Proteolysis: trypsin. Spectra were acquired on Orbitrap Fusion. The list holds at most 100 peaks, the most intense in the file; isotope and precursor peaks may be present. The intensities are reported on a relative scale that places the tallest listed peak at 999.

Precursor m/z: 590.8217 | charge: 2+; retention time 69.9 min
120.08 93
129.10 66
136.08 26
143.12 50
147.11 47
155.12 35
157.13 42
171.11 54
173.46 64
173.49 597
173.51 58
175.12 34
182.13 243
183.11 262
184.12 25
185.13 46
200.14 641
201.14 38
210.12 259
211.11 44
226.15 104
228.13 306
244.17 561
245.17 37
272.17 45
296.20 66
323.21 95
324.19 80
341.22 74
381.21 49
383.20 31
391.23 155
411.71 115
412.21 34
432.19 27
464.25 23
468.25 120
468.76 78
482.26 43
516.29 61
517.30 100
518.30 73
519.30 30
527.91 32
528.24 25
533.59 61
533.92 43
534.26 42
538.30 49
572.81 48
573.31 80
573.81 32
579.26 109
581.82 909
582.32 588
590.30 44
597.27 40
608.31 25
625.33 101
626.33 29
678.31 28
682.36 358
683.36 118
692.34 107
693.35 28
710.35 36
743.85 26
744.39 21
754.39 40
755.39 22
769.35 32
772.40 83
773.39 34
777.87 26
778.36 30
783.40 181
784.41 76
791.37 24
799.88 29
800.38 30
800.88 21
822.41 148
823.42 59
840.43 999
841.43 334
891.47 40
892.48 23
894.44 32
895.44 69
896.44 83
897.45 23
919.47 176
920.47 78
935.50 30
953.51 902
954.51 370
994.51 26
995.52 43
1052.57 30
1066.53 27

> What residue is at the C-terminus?
Lysine (K)

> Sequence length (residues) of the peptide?
The peptide is 11 residues long.

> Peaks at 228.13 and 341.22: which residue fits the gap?
Gap of 113.09 observed, consistent with residue mass 113.08 for leucine or isoleucine (L/I).

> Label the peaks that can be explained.
147.11 y1 +K, 244.17 y2 +P, 391.23 y3 +F, 538.30 y4 +F, 625.33 y5 +S, 682.36 y6 +G, 783.40 y7 +T, 840.43 y8 +G, 953.51 y9 +I, 228.13 b2 +QV, 341.22 b3 +I, 129.10 y1-H2O, 226.15 y2-H2O, 608.31 y5-NH3, 383.20 y7-H2O²⁺, 822.41 y8-H2O, 411.71 y8-H2O²⁺, 935.50 y9-H2O, 468.25 y9-H2O²⁺, 210.12 b2-H2O, 211.11 b2-NH3, 323.21 b3-H2O, 324.19 b3-NH3, 381.21 b4-NH3, 482.26 b5-NH3, 772.40 b8-H2O, 919.47 b9-H2O, 200.14 a2, 581.82 parent-H2O²⁺, 143.12 internal-IG-CO, 171.11 internal-IG, 120.08 F immonium, 201.14 a2 isotope, 245.17 y2 isotope, 412.21 y8-H2O²⁺ isotope, 468.76 y9-H2O²⁺ isotope, 582.32 parent-H2O²⁺ isotope, 683.36 y6 isotope, 784.41 y7 isotope, 823.42 y8-H2O isotope, 841.43 y8 isotope, 920.47 b9-H2O isotope, 954.51 y9 isotope

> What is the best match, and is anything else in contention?
QVIGTGSFFPK
Conf.: 0.99
Runners-up: none in contention

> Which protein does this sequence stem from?
Four and a half LIM domains protein 1 (FHL1, A0A8D1I0D6), residues 261 to 271 (not unique: other genes encoding it, 3).

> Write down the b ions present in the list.
b2 and b3.

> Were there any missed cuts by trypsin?
There are none.

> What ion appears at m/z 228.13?
Peak m/z 228.13 -> b2: the first 2 residues (QV), charge 1+.